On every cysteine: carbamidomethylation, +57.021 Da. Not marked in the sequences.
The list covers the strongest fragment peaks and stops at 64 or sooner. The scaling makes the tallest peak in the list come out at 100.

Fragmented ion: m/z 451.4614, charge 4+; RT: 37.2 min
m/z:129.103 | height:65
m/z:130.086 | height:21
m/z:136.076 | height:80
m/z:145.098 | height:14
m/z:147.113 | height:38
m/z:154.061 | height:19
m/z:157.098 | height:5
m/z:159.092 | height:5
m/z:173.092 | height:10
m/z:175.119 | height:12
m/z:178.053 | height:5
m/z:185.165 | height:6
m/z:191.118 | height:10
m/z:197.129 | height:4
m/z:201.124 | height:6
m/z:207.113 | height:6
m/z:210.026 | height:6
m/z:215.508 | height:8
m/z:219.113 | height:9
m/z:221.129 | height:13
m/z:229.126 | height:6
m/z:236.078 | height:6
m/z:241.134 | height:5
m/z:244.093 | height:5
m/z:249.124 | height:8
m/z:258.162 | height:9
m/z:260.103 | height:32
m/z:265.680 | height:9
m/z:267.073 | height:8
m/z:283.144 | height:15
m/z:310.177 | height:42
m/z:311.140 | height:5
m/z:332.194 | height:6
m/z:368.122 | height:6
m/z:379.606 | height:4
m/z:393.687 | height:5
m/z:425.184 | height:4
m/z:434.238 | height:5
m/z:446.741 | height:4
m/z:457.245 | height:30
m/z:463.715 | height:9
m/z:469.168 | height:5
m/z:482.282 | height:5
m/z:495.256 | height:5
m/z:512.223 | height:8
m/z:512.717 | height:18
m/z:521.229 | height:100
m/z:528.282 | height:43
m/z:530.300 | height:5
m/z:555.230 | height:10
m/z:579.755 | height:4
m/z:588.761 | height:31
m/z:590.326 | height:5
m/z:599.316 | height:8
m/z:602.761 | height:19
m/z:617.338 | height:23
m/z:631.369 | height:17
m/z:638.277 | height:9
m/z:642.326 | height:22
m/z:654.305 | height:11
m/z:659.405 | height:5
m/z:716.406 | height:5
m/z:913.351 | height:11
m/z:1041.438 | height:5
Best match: KSEEVTHDDYAAFYK (firm)
Molecular formula: C81H115N19O28; Error: +0.3 ppm; Share of listed intensity explained: 60%; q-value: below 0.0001; Taxon: Ectocarpus siliculosus
Annotation: 521.229 b9^2, 136.076 immonium Y, 129.103 y1-H2O, 528.282 y4, 310.177 y2, 147.113 y1, 457.245 y3, 130.086 y1-NH3, 602.761 b10^2, 512.717 b9-NH3^2, 283.144 int. FY-CO, 173.092 b3^2, 191.118 int. AF-CO, 638.277 b11^2, 219.113 int. AF, 463.715 b8^2, 512.223 b9-H2O^2, 599.316 y5, 368.122 int. HDD, 229.126 y3^2, 201.124 int. VT, 311.140 int. FY, 469.168 int. THDD

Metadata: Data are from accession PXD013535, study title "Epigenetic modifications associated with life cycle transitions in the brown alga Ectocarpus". Biological source: Ectocarpus siliculosus. Proteins were cut into peptides with trypsin. Tandem mass spectra were obtained on Q Exactive HF-X by means of HCD fragmentation.